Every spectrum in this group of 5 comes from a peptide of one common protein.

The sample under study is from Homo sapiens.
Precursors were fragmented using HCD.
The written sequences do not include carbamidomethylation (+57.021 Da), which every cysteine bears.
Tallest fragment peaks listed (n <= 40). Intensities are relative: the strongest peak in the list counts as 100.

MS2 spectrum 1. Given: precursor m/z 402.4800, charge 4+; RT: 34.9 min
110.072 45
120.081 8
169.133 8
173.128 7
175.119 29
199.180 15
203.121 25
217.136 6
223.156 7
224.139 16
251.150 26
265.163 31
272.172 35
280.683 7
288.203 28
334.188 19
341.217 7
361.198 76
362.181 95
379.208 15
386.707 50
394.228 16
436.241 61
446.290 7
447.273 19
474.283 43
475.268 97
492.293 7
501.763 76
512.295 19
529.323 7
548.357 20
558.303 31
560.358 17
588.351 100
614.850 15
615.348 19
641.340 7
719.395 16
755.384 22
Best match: QLHLLMVNETRPR
Probability correct: 90%
Other possibilities: none
What each peak is:
110.072 imm. H
175.119 y1
223.156 internal LH-CO
224.139 b2-H2O
251.150 internal LH
265.163 y4 2+
272.172 y2
361.198 b3-H2O
362.181 b3-NH3
379.208 b3
386.707 y6 2+
436.241 y7 2+
474.283 b4-H2O
475.268 b8 2+
492.293 b4
501.763 y8 2+
512.295 y4-NH3
529.323 y4
558.303 y9 2+
588.351 b5-NH3
614.850 y10 2+
615.348 y10 2+ iso1
641.340 y5-NH3
719.395 b6-NH3
755.384 y6-NH3

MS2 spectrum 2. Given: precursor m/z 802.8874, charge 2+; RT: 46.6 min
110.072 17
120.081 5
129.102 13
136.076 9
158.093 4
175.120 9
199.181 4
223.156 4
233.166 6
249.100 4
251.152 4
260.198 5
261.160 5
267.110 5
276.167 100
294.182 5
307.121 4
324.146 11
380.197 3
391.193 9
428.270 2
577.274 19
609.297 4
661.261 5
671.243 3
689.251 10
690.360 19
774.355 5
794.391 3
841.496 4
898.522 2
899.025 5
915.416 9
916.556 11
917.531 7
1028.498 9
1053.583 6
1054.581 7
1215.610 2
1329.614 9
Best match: GSYDEHILLWDTR
Probability correct: 99%
Other possibilities: none
What each peak is:
110.072 imm. H
136.076 imm. Y
158.093 y1-NH3
175.120 y1
223.156 internal HI-CO
249.100 internal EH-H2O
251.152 internal HI
267.110 internal EH
276.167 y2
391.193 y3
577.274 y4
661.261 a6
671.243 b6-H2O
689.251 b6
690.360 y5
898.522 y7-H2O
915.416 b8
1028.498 b9
1053.583 y8
1054.581 y8 iso1
1329.614 b11

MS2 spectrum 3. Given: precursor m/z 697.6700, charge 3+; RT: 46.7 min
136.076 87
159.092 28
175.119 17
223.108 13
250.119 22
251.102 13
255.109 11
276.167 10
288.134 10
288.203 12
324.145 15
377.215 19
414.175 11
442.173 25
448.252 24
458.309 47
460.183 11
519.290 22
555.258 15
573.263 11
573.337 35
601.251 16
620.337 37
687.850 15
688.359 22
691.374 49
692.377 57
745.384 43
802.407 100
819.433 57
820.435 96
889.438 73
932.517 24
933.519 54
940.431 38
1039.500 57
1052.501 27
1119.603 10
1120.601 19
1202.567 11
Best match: NYWHPEIVYSGGDDGLLR
Probability correct: 99%
Other possibilities: none
What each peak is:
136.076 imm. Y
159.092 imm. W
175.119 y1
223.108 internal YS-CO
250.119 a2
251.102 internal YS
288.203 y2
324.145 internal WH
414.175 b6 2+
458.309 y4
573.337 y5
601.251 b4
688.359 y6
745.384 y7
802.407 y8
889.438 y9
940.431 b7
1039.500 b8
1052.501 y10
1202.567 b9

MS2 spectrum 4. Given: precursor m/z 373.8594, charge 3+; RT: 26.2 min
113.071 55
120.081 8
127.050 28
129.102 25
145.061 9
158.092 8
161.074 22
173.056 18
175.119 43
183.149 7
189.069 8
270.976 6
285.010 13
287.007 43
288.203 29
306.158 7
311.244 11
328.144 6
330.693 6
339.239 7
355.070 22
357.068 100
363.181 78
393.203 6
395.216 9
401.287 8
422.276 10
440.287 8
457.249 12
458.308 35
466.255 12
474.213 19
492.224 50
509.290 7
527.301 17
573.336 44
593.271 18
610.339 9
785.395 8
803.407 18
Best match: GMKPLTEGMR
Probability correct: 99%
Other possibilities: none
What each peak is:
158.092 y1-NH3
161.074 a2
175.119 y1
189.069 b2
306.158 y2
339.239 internal KPL
363.181 y3
393.203 y7-H2O 2+
440.287 internal KPLT
457.249 y8-H2O 2+
466.255 y8 2+
474.213 y4-H2O
492.224 y4
509.290 b5-H2O
527.301 b5
593.271 y5
610.339 b6-H2O
785.395 y7-H2O
803.407 y7

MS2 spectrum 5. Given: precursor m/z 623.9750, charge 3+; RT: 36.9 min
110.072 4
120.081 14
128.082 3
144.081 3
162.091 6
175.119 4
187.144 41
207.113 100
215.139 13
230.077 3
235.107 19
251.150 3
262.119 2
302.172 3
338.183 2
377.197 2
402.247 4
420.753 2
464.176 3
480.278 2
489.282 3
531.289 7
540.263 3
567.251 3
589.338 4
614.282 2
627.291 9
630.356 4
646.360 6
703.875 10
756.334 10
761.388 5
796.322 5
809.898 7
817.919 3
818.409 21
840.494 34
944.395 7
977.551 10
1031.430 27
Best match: SFNDN(deam)NSIHPLVEVQR
Probability correct: 90%
Other possibilities: SFNDNN(deam)SIHPLVEVQR - 5%
These differ only in where the modification sits.
What each peak is under the best match:
110.072 imm. H
120.081 imm. F
175.119 y1
207.113 a2
230.077 internal ND
235.107 b2
251.150 internal IH
262.119 internal FN
338.183 internal SIH
402.247 y3
420.753 y7 2+
464.176 b4
480.278 y8-H2O 2+
489.282 y8 2+
531.289 y4
589.338 y10 2+
630.356 y5
646.360 y11 2+
703.875 y12 2+
761.388 y13 2+
809.898 y14-NH3 2+
818.409 y14 2+
840.494 y7
977.551 y8

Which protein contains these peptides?
Diphthine methyltransferase (DPH7, Q9BTV6).

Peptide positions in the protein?
SFNDNNSIHPLVEVQR (70-85), QLHLLMVNETRPR (172-184), NYWHPEIVYSGGDDGLLR (204-221), GSYDEHILLWDTR (258-270), GMKPLTEGMR (395-404).

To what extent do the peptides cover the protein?
70 of 452 residues (15%).